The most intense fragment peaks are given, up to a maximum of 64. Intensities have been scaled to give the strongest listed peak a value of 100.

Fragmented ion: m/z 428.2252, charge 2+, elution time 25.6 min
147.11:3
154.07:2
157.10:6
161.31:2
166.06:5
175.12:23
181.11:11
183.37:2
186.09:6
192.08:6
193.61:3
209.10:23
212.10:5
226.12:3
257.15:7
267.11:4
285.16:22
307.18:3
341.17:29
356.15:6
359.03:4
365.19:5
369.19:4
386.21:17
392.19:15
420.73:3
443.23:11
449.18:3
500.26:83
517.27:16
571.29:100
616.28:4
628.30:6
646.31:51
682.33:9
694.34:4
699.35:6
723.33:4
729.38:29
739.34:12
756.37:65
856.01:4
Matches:
  VGQAGGPNR, high, 99%
Modifications: none
Chemical formula: C34H58N14O12
Theoretical neutral mass: 854.4359 Da
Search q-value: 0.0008
Precursor neutral mass: 854.436 Da
Specificity: one end was not made by the enzyme
Assignments: y1 (175.12); y3 (386.21); y4 (443.23); y5 (500.26); y6 (571.29); y7 (699.35); y8 (756.37); b2 (157.10); b3 (285.16); y3-NH3 (369.19); y7-NH3 (682.33); y8-NH3 (739.34); int(GQ) (186.09); int(PN) (212.10)

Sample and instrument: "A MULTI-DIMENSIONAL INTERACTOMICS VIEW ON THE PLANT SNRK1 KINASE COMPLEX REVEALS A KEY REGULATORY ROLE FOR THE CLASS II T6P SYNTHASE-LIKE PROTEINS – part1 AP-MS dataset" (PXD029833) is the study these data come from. Organism(s): Arabidopsis thaliana. The protease here was trypsin.